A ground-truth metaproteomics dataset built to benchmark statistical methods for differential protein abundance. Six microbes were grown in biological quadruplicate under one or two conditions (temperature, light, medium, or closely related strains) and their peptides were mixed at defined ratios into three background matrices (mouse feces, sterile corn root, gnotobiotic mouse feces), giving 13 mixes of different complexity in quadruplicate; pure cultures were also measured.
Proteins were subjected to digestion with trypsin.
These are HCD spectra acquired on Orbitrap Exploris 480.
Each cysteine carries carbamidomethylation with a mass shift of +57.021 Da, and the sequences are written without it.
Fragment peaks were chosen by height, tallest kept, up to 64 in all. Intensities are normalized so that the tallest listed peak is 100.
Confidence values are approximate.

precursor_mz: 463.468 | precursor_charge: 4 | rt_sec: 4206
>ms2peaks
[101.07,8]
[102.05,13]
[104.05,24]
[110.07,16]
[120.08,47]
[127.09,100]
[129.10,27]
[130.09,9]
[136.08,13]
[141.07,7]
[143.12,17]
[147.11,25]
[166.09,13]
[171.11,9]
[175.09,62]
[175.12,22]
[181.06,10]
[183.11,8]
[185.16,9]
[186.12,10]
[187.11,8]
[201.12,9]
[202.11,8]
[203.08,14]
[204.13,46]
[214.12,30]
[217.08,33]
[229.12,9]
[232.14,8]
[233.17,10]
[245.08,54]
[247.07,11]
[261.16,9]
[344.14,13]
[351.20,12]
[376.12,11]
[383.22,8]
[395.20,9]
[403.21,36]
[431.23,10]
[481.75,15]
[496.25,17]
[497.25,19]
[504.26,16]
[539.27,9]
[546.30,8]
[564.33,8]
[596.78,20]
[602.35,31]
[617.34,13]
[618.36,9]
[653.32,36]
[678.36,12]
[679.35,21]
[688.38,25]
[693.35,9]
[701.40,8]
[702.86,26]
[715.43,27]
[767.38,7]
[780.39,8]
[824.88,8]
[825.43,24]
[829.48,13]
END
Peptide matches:
1. AMDEVLDDHHALTPMR 0.99
Backbone bonds with an ion: 13 of 15
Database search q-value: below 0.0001
Stretches of unproven order: A1-M2, P14-M15
Annotation:
175.12  y1
403.21  y3
202.11  y3 2+
504.26  y4
617.34  y5
688.38  y6
825.43  y7
481.75  y8 2+
539.27  y9 2+
596.78  y10 2+
653.32  y11 2+
702.86  y12 2+
767.38  y13 2+
824.88  y14 2+
203.08  b2
175.09  a2
344.14  int DEV
376.12  int MDE
102.05  imm E
104.05  imm M
110.07  imm H